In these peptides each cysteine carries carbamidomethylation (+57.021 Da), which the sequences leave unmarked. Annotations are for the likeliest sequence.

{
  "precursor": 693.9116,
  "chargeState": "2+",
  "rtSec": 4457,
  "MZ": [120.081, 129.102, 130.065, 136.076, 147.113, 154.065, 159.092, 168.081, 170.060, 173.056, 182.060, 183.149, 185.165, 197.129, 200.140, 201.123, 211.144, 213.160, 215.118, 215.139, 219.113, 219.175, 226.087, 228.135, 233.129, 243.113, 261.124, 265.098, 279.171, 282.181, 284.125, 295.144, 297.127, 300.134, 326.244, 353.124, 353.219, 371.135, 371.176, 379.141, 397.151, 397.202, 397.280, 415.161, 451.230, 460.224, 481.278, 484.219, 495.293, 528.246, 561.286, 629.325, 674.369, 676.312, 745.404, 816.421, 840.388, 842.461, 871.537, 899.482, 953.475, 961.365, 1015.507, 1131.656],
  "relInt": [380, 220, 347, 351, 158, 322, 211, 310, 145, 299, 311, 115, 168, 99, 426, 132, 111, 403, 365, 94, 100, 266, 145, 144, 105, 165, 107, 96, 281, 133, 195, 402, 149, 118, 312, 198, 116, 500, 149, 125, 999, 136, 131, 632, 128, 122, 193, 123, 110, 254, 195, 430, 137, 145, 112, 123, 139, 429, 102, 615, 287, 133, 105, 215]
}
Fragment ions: {"y1": 147.11, "y7": 871.54, "y9": 1131.66, "b4": 353.22, "a2": 129.10, "imm Y": 136.08, "imm W": 159.09}
Candidate sequences: {"VGVPYIVVWLNK": 0.40, "something unlisted": 0.60}
Measured neutral mass: 1385.809 Da

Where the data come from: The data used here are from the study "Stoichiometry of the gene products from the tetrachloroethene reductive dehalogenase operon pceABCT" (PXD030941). Digestion was done with trypsin. The instrument was Orbitrap Exploris 480.